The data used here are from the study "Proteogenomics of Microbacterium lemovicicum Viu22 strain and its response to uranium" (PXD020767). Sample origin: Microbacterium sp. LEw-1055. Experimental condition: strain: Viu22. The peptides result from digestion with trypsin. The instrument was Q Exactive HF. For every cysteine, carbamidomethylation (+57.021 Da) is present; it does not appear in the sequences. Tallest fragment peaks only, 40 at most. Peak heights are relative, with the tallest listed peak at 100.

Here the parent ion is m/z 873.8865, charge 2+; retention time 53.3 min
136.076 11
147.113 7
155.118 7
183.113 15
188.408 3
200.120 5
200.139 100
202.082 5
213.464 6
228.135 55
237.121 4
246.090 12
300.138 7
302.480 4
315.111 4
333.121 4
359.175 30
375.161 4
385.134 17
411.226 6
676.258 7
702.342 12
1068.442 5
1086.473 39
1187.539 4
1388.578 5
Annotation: Y immonium 136.08, y1 147.11, a2 200.14, int(NS) 202.08, b2 228.14, int(MN) 246.09, int(MNS-H2O) 315.11, int(MNS) 333.12, b3 359.18, int(PDGD) 385.13, y3 411.23, int(PDGDYQ) 676.26, y5 702.34, y9 1086.47, y10 1187.54, y12 1388.58
Leading candidate: NLMNSTPDGDYQTYK
Probability correct: 99%
Competing matches: none
Modified residues: none; Molecular formula: C74H111N19O28S; Calculated monoisotopic mass: 1745.7567 Da; Precursor error: +1.0 ppm; Intensity explained: 84%; Backbone bonds with an ion: 7 of 14; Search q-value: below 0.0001; Source protein: Pyruvate dehydrogenase E1 component (MTE01_25810, A0A4Y3QMI8); Location: 321-335; Measured neutral mass: 1745.758 Da